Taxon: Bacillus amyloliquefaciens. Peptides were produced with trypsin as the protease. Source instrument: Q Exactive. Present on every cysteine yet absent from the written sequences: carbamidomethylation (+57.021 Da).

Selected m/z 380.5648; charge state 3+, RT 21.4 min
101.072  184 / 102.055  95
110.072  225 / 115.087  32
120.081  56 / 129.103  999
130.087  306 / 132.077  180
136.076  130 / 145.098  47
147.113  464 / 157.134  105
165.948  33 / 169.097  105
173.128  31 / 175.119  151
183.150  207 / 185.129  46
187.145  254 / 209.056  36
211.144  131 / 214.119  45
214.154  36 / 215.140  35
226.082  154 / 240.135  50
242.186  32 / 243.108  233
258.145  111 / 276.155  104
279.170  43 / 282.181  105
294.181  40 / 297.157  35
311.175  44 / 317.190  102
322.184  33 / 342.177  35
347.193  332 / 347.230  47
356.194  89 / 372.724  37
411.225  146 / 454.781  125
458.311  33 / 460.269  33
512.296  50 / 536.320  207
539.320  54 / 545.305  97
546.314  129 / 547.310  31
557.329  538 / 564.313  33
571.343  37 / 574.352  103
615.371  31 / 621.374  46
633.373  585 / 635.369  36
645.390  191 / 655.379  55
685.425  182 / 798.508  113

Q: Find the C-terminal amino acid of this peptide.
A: Lysine (K)

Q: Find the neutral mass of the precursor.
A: Subtract 1.00728 from the m/z and multiply the result by 3: 1138.673 Da.

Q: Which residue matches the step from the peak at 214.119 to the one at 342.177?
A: The spacing of 128.058 matches glutamine (Q), whose residue mass is 128.059.

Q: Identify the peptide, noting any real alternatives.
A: VNQLKPIAEK, very strong, 99%

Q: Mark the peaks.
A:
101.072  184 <imm Q> / 102.055  95 <imm E>
110.072  225 <?> / 115.087  32 <?>
120.081  56 <?> / 129.103  999 <y1-H2O>
130.087  306 <y1-NH3> / 132.077  180 <?>
136.076  130 <?> / 145.098  47 <?>
147.113  464 <y1> / 157.134  105 <?>
165.948  33 <?> / 169.097  105 <?>
173.128  31 <?> / 175.119  151 <?>
183.150  207 <?> / 185.129  46 <?>
187.145  254 <?> / 209.056  36 <?>
211.144  131 <?> / 214.119  45 <b2>
214.154  36 <?> / 215.140  35 <?>
226.082  154 <?> / 240.135  50 <?>
242.186  32 <?> / 243.108  233 <?>
258.145  111 <y2-H2O> / 276.155  104 <y2>
279.170  43 <y5^2> / 282.181  105 <internal-PIA>
294.181  40 <?> / 297.157  35 <?>
311.175  44 <?> / 317.190  102 <?>
322.184  33 <?> / 342.177  35 <b3>
347.193  332 <y3> / 347.230  47 <?>
356.194  89 <internal-NQL> / 372.724  37 <?>
411.225  146 <internal-PIAE> / 454.781  125 <y8-H2O^2>
458.311  33 <?> / 460.269  33 <?>
512.296  50 <y9-NH3^2> / 536.320  207 <?>
539.320  54 <y5-H2O> / 545.305  97 <?>
546.314  129 <?> / 547.310  31 <?>
557.329  538 <y5> / 564.313  33 <?>
571.343  37 <?> / 574.352  103 <?>
615.371  31 <?> / 621.374  46 <?>
633.373  585 <?> / 635.369  36 <?>
645.390  191 <?> / 655.379  55 <?>
685.425  182 <y6> / 798.508  113 <y7>

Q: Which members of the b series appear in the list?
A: b2 and b3.